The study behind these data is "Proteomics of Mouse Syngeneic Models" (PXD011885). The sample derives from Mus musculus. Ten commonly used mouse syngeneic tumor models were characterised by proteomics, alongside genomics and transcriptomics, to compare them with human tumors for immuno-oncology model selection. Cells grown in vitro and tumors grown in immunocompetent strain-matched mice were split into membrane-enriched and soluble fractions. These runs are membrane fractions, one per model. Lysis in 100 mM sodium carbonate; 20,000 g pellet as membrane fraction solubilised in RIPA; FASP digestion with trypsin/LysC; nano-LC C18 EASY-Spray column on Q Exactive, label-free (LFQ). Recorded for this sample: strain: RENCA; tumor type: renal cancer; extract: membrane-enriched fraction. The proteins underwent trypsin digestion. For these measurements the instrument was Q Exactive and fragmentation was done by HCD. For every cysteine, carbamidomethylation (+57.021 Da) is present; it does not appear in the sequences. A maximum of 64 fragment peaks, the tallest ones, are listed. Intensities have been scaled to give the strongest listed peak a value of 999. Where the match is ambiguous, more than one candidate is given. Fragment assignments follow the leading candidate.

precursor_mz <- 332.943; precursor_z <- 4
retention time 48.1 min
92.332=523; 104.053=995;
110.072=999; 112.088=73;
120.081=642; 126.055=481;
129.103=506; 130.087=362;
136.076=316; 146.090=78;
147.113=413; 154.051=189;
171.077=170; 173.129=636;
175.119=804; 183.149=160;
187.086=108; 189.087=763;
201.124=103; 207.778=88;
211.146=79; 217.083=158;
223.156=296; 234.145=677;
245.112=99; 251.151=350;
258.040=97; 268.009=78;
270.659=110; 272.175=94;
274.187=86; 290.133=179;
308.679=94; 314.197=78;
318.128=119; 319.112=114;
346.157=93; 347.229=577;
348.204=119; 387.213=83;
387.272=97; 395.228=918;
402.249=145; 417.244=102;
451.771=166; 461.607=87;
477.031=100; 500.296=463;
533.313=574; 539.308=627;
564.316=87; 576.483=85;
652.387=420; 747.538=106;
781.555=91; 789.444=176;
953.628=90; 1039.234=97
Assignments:
ion	m/z
y1	175.119
y2	274.187
y3	402.249
y4	539.308
y5	652.387
y6	789.444
y6(2+)	395.228
y7(2+)	451.771
y8(2+)	500.296
b2	201.124
a2	173.129
PLH internal	348.204
imm H	110.072
imm R-NH3	112.088
Match: ISEPLHIHQVR, almost certain, 99%
PTMs: none
Explained intensity: 35%
Bond coverage: 9 of 10
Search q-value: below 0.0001
Protein's organism: Mus musculus
Precursor neutral mass: 1327.743 Da
Stretches of unproven order: I1-S2